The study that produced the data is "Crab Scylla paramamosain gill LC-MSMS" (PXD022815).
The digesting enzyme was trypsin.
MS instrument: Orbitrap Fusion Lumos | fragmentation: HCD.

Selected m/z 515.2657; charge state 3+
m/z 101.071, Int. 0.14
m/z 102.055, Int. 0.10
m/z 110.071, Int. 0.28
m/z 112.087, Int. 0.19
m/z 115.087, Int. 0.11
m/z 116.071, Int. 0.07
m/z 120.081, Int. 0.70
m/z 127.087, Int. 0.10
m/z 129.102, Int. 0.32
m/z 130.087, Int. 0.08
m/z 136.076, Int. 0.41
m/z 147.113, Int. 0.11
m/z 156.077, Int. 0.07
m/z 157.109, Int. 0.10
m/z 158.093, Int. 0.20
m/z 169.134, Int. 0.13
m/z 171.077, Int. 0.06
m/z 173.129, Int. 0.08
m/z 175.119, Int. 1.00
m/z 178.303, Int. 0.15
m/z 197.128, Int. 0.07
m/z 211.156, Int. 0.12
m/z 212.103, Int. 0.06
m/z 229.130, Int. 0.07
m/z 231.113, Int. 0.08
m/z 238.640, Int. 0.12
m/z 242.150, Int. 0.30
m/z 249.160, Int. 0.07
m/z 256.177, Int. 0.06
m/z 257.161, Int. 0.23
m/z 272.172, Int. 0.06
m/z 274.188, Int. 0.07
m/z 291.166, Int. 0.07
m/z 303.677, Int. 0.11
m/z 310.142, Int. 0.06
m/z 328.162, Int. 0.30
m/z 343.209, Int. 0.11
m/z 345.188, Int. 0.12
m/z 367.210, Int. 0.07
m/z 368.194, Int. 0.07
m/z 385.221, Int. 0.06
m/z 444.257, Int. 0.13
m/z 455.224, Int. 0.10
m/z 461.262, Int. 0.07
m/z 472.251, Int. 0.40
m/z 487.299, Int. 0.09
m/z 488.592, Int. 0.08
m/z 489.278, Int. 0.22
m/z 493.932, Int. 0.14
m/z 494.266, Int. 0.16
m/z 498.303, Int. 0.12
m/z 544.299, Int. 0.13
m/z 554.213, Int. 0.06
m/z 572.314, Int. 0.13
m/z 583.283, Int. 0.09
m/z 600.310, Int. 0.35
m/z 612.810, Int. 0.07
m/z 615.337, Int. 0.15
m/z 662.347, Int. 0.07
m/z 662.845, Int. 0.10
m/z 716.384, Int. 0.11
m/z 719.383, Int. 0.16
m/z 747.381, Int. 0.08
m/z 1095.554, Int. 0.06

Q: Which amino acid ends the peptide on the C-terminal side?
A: Arginine [R].

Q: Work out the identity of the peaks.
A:
175.119	y1
120.081	b2-NH3++
472.251	b4
600.310	b5
158.093	y1-NH3
112.087	imm(R-NH3)
719.383	a6
494.266	precursor-CH4SO+++ isotope
101.071	imm(Q)
493.932	precursor-CH4SO+++
572.314	a5
444.257	a4
343.209	b3
157.109	y1-H2O
102.055	imm(E)
455.224	b4-NH3
583.283	b5-NH3
747.381	b6
461.262	y3-NH3
256.177	b2

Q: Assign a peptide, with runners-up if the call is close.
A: RVSEQFTAM[Oxidation]FRR
Probability: 0.99

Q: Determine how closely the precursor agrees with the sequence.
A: Since the calculated m/z is 515.2648, the error works out to +1.8 ppm.

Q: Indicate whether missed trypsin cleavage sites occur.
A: Number missed: 2, directly after R1 and R11.